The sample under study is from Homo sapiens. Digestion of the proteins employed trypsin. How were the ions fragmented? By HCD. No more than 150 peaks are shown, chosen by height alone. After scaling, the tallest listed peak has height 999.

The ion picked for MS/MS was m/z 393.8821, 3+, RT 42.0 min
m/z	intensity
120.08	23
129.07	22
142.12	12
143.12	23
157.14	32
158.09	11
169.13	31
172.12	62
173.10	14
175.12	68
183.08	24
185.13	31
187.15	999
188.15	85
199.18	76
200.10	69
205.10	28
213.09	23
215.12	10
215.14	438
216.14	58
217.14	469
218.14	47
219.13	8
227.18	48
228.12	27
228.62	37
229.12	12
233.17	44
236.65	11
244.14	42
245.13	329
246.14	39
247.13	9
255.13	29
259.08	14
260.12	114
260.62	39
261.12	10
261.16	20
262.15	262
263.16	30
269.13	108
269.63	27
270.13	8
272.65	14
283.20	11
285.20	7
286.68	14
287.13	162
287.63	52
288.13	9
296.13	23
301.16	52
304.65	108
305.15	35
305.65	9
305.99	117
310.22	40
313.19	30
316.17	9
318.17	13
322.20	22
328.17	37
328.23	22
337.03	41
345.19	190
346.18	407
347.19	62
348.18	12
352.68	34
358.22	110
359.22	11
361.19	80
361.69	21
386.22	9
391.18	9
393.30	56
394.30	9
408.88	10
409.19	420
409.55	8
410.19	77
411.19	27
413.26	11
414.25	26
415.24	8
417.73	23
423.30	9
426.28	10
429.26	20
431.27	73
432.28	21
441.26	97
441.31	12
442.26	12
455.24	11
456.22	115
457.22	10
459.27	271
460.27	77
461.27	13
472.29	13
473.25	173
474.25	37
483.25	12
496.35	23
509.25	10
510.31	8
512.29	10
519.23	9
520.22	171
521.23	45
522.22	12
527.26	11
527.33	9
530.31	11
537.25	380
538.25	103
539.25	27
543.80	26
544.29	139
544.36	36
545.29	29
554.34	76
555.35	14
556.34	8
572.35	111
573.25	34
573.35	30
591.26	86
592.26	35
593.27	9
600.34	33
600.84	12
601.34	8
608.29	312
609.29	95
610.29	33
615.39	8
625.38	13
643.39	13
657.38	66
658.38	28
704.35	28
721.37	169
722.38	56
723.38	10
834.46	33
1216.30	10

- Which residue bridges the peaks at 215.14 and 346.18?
  Observed difference: 131.04. Matching residue: methionine (M). Residue mass: 131.04.

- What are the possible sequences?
  TLMLLAQM[+15.9949]SR
Probability correct: 99%

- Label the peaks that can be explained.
  y1+ = 175.12, y2+ = 262.15, y3+ = 409.19, y3++ = 205.10, y4+ = 537.25, y4++ = 269.13, y5+ = 608.29, y5++ = 304.65, y6+ = 721.37, y6++ = 361.19, y7+ = 834.46, y7++ = 417.73, y8++ = 483.25, b2+ = 215.14, b3+ = 346.18, b4+ = 459.27, b5+ = 572.35, b6+ = 643.39, y1-NH3+ = 158.09, y2-H2O+ = 244.14, y3-CH4SO+ = 345.19, y3-H2O+ = 391.18, y3-CH4SO++ = 173.10, y4-CH4SO+ = 473.25, y4-H2O+ = 519.23, y4-NH3+ = 520.22, y4-H2O++ = 260.12, y5-CH4SO+ = 544.29, y5-NH3+ = 591.26, y5-CH4SO++ = 272.65, y5-NH3++ = 296.13, y6-CH4SO+ = 657.38, y6-NH3+ = 704.35, y6-NH3++ = 352.68, b3-H2O+ = 328.17, b4-H2O+ = 441.26, b5-H2O+ = 554.34, b6-H2O+ = 625.38, a2+ = 187.15, a4+ = 431.27, a5+ = 544.36, a6+ = 615.39, internal-LA-CO = 157.14, internal-LA = 185.13, internal-LL-CO = 199.18, internal-AQ = 200.10, internal-LM-CO = 217.14, internal-LL = 227.18, internal-LM = 245.13, internal-LML = 358.22, internal-MLLA = 429.26, a2+ isotope = 188.15, b2+ isotope = 216.14, internal-LM-CO isotope = 218.14, internal-LM isotope = 246.14, y2+ isotope = 263.16, y4++ isotope = 269.63, y4++ 2nd isotope = 270.13, y5++ isotope = 305.15, y5++ 2nd isotope = 305.65, b3+ isotope = 347.19, internal-LML isotope = 359.22, y6++ isotope = 361.69, y3+ isotope = 410.19, a4+ isotope = 432.28, b4-H2O+ isotope = 442.26, b4+ isotope = 460.27, y4-CH4SO+ isotope = 474.25, y4-NH3+ isotope = 521.23, y4+ isotope = 538.25, y5-CH4SO+ isotope = 545.29, b5-H2O+ isotope = 555.35, b5+ isotope = 573.35, y5-NH3+ isotope = 592.26, y5-NH3+ 2nd isotope = 593.27, y5+ isotope = 609.29, y5+ 2nd isotope = 610.29, y6-CH4SO+ isotope = 658.38, y6+ isotope = 722.38, y6+ 2nd isotope = 723.38

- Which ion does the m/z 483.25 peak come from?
  Ion: y8++. m/z: 483.25. Corresponds to the last 8 residues (MLLAQMSR), charge 2+.

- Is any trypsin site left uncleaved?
  Count: 0.

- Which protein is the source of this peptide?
  Interferon alpha-1/13 (IFNA1, P01562), residues 37 to 46.